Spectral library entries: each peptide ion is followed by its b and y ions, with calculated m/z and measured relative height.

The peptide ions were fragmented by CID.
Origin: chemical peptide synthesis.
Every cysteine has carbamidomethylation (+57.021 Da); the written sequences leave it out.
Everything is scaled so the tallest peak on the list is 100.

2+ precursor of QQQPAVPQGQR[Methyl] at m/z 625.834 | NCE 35
257.124/4.0% [b2]
374.215/2.0% [y3]
385.183/7.0% [b3]
433.746/8.0% [y8^2+]
497.775/4.0% [y9^2+]
502.273/1.0% [y4]
553.273/2.0% [b5]
561.804/2.0% [y10^2+]
599.326/100.0% [y5]
652.341/14.0% [b6]
698.394/6.0% [y6]
866.484/32.0% [y8]
994.543/6.0% [y9]
1062.533/1.0% [b10]

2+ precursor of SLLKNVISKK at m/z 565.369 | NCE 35
201.123/19.0% [b2]
275.208/7.0% [y2]
314.207/10.0% [b3]
328.211/2.0% [b6^2+]
362.240/25.0% [y3]
384.753/3.0% [b7^2+]
408.769/14.0% [y7^2+]
428.269/2.0% [b8^2+]
442.302/6.0% [b4]
465.311/97.0% [y8^2+]
475.324/21.0% [y4]
492.316/4.0% [b9^2+]
521.853/12.0% [y9^2+]
556.345/100.0% [b5]
574.392/9.0% [y5]
655.414/23.0% [b6]
688.435/93.0% [y6]
768.498/40.0% [b7]
816.530/60.0% [y7]
855.530/23.0% [b8]
929.614/38.0% [y8]
983.625/45.0% [b9]

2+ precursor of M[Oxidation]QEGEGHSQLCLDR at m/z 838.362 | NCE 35
276.101/4.2% [b2]
290.146/6.2% [y2]
403.230/10.4% [y3]
405.144/18.8% [b3]
462.165/4.2% [b4]
543.261/4.2% [y9^2+]
563.261/54.2% [y4]
591.208/12.5% [b5]
607.783/4.2% [y10^2+]
636.294/18.8% [y11^2+]
637.250/4.2% [b11^2+]
648.229/4.2% [b6]
676.345/37.5% [y5]
693.792/2.1% [b12^2+]
700.815/35.4% [y12^2+]
751.306/4.2% [b13^2+]
764.844/6.2% [y13^2+]
785.288/52.1% [b7]
804.403/35.4% [y6]
872.320/16.7% [b8]
891.435/100.0% [y7]
1000.379/18.8% [b9]
1028.494/41.7% [y8]
1085.516/85.4% [y9]
1113.463/35.4% [b10]
1214.558/14.6% [y10]
1271.580/64.6% [y11]
1273.494/10.4% [b11]
1386.578/12.5% [b12]
1400.622/27.1% [y12]
1501.605/37.5% [b13]

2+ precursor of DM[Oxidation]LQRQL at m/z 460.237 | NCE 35
132.102/1.0% [y1]
260.160/9.0% [y2]
263.070/58.0% [b2]
329.206/2.0% [y5^2+]
330.660/7.0% [b5^2+]
376.154/31.0% [b3]
394.690/100.0% [b6^2+]
402.723/12.0% [y6^2+]
416.262/63.0% [y3]
504.212/27.0% [b4]
544.320/44.0% [y4]
657.404/66.0% [y5]
660.313/21.0% [b5]
788.372/16.0% [b6]

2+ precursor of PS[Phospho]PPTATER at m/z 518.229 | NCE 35
265.058/8.0% [b2]
386.203/23.0% [y7^2+]
405.209/2.0% [y3]
469.703/100.0% [y8^2+]
476.246/1.0% [y4]
674.347/10.0% [y6]
771.400/18.0% [y7]

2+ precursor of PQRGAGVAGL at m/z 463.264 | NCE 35
132.102/2.2% [y1]
189.123/25.6% [y2]
226.119/8.9% [b2]
255.643/2.2% [b5^2+]
260.160/26.7% [y3]
284.154/3.3% [b6^2+]
333.688/32.2% [b7^2+]
359.229/2.2% [y4]
369.206/91.1% [b8^2+]
382.220/11.1% [b3]
397.717/27.8% [b9^2+]
416.250/3.3% [y5]
439.241/5.6% [b4]
487.287/2.2% [y6]
510.278/22.2% [b5]
544.309/3.3% [y7]
567.300/14.4% [b6]
666.368/100.0% [b7]
700.410/17.8% [y8]
737.405/53.3% [b8]
794.427/18.9% [b9]
828.469/6.7% [y9]